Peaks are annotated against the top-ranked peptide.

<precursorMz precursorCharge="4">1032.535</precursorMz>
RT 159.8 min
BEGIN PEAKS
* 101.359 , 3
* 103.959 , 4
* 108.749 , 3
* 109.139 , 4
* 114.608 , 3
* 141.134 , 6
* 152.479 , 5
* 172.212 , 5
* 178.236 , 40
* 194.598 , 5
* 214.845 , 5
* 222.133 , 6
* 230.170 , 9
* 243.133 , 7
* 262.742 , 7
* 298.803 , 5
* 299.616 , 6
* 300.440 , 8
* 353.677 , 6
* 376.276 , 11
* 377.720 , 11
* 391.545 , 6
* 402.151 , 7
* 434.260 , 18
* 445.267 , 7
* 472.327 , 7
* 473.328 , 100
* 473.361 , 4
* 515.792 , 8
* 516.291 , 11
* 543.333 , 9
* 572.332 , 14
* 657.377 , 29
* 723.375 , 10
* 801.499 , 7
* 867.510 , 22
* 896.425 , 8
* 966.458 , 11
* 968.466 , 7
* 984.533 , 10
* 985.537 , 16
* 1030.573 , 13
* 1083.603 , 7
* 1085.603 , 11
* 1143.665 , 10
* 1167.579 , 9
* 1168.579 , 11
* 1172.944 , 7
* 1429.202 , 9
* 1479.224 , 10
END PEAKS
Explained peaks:
- y1 +K[TMT6plex], 376.276
- y2 +P, 473.328
- y5 +TNI, 801.499
- b3 +[TMT6plex]-VVD, 543.333
- b4 +N, 657.377
- b6 +PI, 867.510
- b7 +Y, 1030.573
- b8 +L, 1143.665
- cleaved tag, 230.170
Proposed sequence: [TMT6plex]-VVDNPIYLSDMGAALTGAESHELQDVLEETNIPK[TMT6plex]
Estimated probability: 60%
Measured neutral mass: 4126.111 Da

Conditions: The biological source of the sample is Felis catus. Protein digestion was performed with trypsin. MS/MS acquired on Orbitrap Fusion Lumos.